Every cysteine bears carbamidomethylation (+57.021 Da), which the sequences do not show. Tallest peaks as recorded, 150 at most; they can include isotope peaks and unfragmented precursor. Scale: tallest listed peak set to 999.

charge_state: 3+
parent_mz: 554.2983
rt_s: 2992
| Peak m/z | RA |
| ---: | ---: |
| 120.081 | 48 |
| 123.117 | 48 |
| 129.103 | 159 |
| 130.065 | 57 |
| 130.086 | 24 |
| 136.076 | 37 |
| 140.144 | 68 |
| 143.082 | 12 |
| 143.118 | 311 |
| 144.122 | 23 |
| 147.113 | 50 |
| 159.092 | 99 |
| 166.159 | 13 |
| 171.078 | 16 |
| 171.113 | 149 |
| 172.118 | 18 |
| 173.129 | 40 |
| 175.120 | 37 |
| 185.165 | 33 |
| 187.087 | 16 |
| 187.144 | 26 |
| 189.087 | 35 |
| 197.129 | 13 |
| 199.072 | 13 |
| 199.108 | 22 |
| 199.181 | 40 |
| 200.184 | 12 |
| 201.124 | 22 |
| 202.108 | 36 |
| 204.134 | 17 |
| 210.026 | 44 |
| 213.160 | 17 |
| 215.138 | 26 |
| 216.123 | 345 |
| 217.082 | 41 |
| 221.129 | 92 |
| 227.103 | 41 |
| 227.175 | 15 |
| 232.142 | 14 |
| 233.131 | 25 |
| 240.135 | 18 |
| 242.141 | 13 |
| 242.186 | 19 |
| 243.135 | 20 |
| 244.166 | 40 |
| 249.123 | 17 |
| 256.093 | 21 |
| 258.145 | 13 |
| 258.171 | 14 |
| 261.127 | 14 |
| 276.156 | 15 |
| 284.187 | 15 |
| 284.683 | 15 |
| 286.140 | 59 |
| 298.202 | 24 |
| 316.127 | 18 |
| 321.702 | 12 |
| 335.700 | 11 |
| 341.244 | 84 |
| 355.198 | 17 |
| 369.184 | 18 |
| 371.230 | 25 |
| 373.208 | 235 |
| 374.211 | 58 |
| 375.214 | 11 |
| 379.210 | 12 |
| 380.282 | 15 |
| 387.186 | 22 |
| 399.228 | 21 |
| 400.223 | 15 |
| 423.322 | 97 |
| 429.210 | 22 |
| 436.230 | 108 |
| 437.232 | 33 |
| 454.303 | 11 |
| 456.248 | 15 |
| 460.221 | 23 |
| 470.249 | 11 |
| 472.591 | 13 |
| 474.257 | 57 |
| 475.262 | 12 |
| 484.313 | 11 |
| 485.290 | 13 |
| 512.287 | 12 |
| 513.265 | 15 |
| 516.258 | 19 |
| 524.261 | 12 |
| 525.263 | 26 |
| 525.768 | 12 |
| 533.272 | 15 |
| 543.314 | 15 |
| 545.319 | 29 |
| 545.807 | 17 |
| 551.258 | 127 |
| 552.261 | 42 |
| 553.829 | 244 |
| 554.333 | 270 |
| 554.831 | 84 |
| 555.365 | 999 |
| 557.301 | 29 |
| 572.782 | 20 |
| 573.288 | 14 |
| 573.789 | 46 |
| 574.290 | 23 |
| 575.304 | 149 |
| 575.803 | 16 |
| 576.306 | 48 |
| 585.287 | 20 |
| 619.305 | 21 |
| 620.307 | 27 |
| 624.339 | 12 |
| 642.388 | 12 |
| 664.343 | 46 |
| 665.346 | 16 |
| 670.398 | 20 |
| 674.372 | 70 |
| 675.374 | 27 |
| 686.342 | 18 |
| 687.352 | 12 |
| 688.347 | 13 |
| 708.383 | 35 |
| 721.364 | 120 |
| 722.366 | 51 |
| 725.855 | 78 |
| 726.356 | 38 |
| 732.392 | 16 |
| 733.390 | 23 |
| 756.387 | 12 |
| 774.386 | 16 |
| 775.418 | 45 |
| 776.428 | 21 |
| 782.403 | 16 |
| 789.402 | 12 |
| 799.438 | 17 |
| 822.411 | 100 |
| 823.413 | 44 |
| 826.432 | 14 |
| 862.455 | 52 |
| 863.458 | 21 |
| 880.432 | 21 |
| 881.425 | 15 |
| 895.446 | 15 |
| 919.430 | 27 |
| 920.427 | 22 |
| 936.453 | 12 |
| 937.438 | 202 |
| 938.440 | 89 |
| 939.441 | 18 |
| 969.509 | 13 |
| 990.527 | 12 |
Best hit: IKELWESTVTTPEK (confidence 99%)
Modifications: none; Chemical formula: C75H121N17O25; Matched intensity: 19%; Protein match: Glucose-6-phosphate/phosphate translocator (GPT, D7FK20); Observed mass: 1659.873 Da; Stretches of unproven order: I1-K2
Fragment assignments:
* 147.113 = y1
* 276.156 = y2
* 373.208 = y3
* 474.257 = y4
* 575.304 = y5
* 674.372 = y6
* 775.418 = y7
* 862.455 = y8
* 242.186 = b2
* 371.230 = b3
* 484.313 = b4
* 670.398 = b5
* 335.700 = b5 2+
* 799.438 = b6
* 400.223 = b6 2+
* 129.103 = y1-H2O
* 130.086 = y1-NH3
* 258.145 = y2-H2O
* 355.198 = y3-H2O
* 456.248 = y4-H2O
* 557.301 = y5-H2O
* 379.210 = y7-H2O 2+
* 782.403 = b6-NH3
* 969.509 = b8-H2O
* 399.228 = int VTTP
* 159.092 = imm. W
* 374.211 = y3 13C
* 375.214 = y3 13C2
* 475.262 = y4 13C
* 576.306 = y5 13C
* 675.374 = y6 13C
* 776.428 = y7 13C
* 863.458 = y8 13C

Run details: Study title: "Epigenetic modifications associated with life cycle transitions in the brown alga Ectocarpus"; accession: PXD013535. Sample: Ectocarpus siliculosus. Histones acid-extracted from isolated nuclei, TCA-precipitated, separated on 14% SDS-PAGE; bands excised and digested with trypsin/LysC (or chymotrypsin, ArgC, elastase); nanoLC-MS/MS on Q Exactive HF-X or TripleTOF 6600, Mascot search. Recorded for this sample: strain: Ec32; material: histones from isolated nuclei; extract: acid-extracted histones, SDS-PAGE gel band, protease digest. Proteolysis: trypsin. Instrument and fragmentation method: Q Exactive HF-X, HCD.